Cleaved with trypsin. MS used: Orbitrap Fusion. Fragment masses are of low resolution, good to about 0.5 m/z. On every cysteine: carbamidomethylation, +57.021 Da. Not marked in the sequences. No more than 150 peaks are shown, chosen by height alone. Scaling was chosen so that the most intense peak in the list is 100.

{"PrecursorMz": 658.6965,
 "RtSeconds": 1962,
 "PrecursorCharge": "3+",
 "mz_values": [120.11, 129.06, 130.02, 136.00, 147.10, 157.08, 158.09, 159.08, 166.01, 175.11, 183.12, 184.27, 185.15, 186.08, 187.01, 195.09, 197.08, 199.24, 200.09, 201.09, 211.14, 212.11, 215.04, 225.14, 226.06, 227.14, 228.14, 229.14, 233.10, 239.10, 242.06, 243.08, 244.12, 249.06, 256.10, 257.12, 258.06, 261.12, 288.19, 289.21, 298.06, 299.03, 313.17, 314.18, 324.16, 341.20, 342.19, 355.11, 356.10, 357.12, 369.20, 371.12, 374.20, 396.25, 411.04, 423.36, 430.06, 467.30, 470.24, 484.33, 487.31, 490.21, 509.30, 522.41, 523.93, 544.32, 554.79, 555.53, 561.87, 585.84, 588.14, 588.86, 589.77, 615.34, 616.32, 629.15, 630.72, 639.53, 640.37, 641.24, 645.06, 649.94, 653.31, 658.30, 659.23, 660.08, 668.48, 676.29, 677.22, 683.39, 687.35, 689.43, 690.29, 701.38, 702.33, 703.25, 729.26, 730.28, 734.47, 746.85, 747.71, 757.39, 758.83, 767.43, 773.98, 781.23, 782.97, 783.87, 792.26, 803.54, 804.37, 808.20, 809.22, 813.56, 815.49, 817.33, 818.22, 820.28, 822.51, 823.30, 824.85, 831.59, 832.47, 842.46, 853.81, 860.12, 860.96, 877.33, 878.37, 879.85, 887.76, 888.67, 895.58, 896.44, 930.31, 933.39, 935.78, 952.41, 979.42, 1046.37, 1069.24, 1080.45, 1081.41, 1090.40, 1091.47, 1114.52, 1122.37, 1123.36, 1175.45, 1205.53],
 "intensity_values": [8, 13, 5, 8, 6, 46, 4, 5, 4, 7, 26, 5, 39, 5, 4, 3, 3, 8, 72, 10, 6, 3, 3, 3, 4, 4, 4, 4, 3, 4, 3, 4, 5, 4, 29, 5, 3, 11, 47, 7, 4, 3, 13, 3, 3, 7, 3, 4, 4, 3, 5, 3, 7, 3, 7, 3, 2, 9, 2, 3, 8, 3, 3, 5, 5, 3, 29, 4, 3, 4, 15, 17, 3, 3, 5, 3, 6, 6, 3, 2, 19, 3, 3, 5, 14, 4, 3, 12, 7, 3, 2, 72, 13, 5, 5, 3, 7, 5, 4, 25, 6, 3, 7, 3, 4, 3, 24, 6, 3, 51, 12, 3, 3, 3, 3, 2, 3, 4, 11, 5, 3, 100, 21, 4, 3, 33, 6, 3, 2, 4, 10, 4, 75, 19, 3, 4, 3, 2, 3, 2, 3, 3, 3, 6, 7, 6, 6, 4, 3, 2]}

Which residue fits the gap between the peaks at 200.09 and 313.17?
Delta = 113.08; match: leucine or isoleucine (L/I) (residue mass 113.08).

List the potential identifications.
AQLPPNSWTHLLELLNK - confident, 99%

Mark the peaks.
y1-H2O: 129.06
y1: 147.10
b3 2+: 157.08
imm(W): 159.08
b2-NH3: 183.12
b2: 200.09
y2: 261.12
b3: 313.17
y3: 374.20
y4: 487.31
y14 3+: 554.79
y5: 616.32
y13 2+: 782.97
y14-H2O 2+: 822.51
y14 2+: 831.59
y7: 842.46
y15 2+: 887.76